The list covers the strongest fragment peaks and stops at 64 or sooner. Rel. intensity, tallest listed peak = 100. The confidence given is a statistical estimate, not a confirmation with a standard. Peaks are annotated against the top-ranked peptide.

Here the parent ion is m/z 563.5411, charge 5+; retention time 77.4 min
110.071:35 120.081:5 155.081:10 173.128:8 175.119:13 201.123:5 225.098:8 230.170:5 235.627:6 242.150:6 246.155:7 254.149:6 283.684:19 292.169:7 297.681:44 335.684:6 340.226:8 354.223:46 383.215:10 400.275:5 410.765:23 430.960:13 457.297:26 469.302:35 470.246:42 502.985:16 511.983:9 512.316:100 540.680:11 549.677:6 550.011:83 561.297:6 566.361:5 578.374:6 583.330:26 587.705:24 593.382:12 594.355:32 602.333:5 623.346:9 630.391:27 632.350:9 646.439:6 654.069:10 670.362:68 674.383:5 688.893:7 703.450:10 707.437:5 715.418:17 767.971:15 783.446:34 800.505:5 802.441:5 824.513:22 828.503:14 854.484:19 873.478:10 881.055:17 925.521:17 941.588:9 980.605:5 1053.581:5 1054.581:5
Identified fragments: y1 (175.119), y2 (246.155), y3 (383.215), y4 (470.246), y4 2+ (235.627), y5 (583.330), y5 2+ (292.169), y6 (670.362), y6 2+ (335.684), y7 (783.446), y8 (854.484), y9 (925.521), y10 (1053.581), b2 (400.275), b3 (457.297), b4 (594.355), b4 2+ (297.681), b5 (707.437), b5 2+ (354.223), b6 2+ (410.765), b8 3+ (430.960), b9 2+ (703.450), b9 3+ (469.302), b10 2+ (767.971), b10 3+ (512.316), b11 2+ (824.513), b11 3+ (550.011), b12 2+ (881.055), b12 3+ (587.705), b13 3+ (630.391), b14 2+ (980.605), b14 3+ (654.069), a4 (566.361), int. LS-CO (173.128), int. LS (201.123), int. SH (225.098), int. LQ (242.150), int. K[+229.1629]DE (602.333), int. LK[+229.1629]DE (715.418), imm H (110.071), cleaved tag (230.170), y10 M+1 (1054.581)
Match: [+229.1629]-GIGHLLLK[+229.1629]DELLQAALSLSHAR - 99%
PTMs: a TMT 6/10/11-plex tag on the N-terminus and a TMT 6/10/11-plex tag on K8
Formula: C121[13C]8H219N33[15N]2O34
Calculated mass: 2812.6693 Da
Protein match: D-glutamate cyclase, mitochondrial (Dglucy, Q8BH86)
Protein's organism: Mus musculus

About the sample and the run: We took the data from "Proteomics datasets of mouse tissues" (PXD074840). The sample analysed here came from Mus musculus. Recorded for this sample: strain: C57BL/6N; sex: male and female mixed in TMT set. Digestion enzyme: trypsin. Fragment spectra were generated by HCD and measured on Orbitrap Exploris 240.